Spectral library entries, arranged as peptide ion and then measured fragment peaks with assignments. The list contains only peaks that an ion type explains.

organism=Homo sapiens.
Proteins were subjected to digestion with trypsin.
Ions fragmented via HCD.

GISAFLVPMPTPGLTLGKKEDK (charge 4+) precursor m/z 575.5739
104.053 = 9 "imm(M)"
120.081 = 36 "imm(F)"
129.102 = 18 "y1-H2O"
130.086 = 5 "y1-NH3"
143.118 = 91 "a2"
147.113 = 10 "y1"
153.102 = 37 "b2-H2O"
155.081 = 6 "internal PG"
159.076 = 6 "internal SA"
171.113 = 48 "b2"
199.108 = 22 "internal PT"
201.105 = 53 "internal PM-CO"
219.113 = 7 "internal AF"
229.100 = 31 "internal PM"
233.164 = 14 "internal FL-CO"
240.134 = 10 "b3-H2O"
258.144 = 8 "b3"
261.159 = 17 "internal FL"
262.140 = 10 "y2"
268.165 = 5 "internal PGL"
288.135 = 5 "internal SAF-H2O"
306.144 = 36 "internal SAF"
311.171 = 7 "b4-H2O"
329.181 = 6 "b4"
332.196 = 8 "internal AFL"
419.227 = 18 "internal ISAF"
448.253 = 5 "a5"
458.240 = 11 "b5-H2O"
476.250 = 12 "b5"
519.279 = 5 "y4"
561.339 = 6 "a6"
584.340 = 17 "y11-H2O 2+"
589.333 = 12 "b6"
593.344 = 100 "y11 2+"
643.867 = 12 "y12 2+"
670.389 = 9 "b7-H2O"
683.389 = 22 "y13-H2O 2+"
688.403 = 7 "b7"
692.394 = 71 "y13 2+"
704.394 = 14 "y6"
757.915 = 12 "y14 2+"
797.437 = 5 "y15-H2O 2+"
806.441 = 28 "y15 2+"
817.481 = 5 "y7"
918.523 = 12 "y8"
1185.682 = 32 "y11"
1383.787 = 14 "y13"
P(correct): 0.99

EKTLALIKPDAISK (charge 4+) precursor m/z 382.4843
102.055 = 4 "a1"
129.102 = 100 "y1-H2O"
130.086 = 7 "y1-NH3"
147.112 = 13 "y1"
216.133 = 3 "y2-H2O"
234.144 = 13 "y2"
240.134 = 14 "b2-H2O"
258.143 = 4 "b2"
284.124 = 14 "internal PDA"
341.181 = 9 "b3-H2O"
347.226 = 3 "y3"
359.190 = 3 "b3"
371.210 = 3 "y7-NH3 2+"
379.723 = 12 "y7 2+"
397.206 = 4 "internal PDAI"
412.218 = 6 "internal KPDA"
418.263 = 7 "y4"
436.262 = 6 "y8 2+"
454.263 = 10 "b4-H2O"
492.808 = 4 "y9 2+"
525.301 = 8 "b5-H2O"
528.327 = 2 "y10 2+"
543.314 = 2 "b5"
612.330 = 3 "y6-H2O"
630.345 = 43 "y6"
758.440 = 10 "y7"
871.518 = 3 "y8"
P(correct): 0.99